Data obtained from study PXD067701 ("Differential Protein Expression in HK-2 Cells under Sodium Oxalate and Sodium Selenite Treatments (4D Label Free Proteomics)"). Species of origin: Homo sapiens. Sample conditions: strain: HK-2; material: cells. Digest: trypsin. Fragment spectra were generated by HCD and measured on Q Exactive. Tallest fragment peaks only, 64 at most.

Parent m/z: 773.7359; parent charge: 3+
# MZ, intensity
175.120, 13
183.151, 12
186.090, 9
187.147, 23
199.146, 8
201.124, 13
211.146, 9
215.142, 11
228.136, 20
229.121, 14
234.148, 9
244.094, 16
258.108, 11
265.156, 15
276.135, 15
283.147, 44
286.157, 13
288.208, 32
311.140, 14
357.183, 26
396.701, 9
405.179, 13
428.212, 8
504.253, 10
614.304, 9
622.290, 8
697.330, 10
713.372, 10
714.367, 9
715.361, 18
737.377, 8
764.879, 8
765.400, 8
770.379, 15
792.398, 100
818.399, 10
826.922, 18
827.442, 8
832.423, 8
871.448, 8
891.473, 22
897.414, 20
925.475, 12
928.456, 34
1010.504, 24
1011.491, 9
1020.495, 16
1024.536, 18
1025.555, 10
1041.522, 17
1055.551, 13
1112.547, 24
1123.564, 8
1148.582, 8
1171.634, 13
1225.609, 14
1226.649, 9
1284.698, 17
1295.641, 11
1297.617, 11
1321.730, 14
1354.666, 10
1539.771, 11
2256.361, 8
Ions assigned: 792.40 is y6, 288.21 is y2, 357.18 is internal-QEV, 891.47 is y7, 715.36 is b6, 1024.54 is b9, 1020.50 is y8, 175.12 is y1, 1171.63 is b10, 286.16 is b2, 405.18 is internal-FQE, 925.48 is b8, 1295.64 is y10, 697.33 is b6-H2O, 504.25 is internal-VFQE, 614.30 is b5, 396.70 is y6^2, 1148.58 is y9
First choice: VWEQATPLVFQEVPYEDIR
P(correct): 99%
PTMs: none
Elemental formula: C108H159N25O32
Theoretical neutral mass: 2318.1583 Da
Source protein: Matrix metalloproteinase-15 (MMP15, P51511)
Residues: 170-188
Protein's organism: Homo sapiens
Measured neutral mass: 2318.186 Da
Stretches of unproven order: V1-W2, E3-A5, P7-L8, P14-D17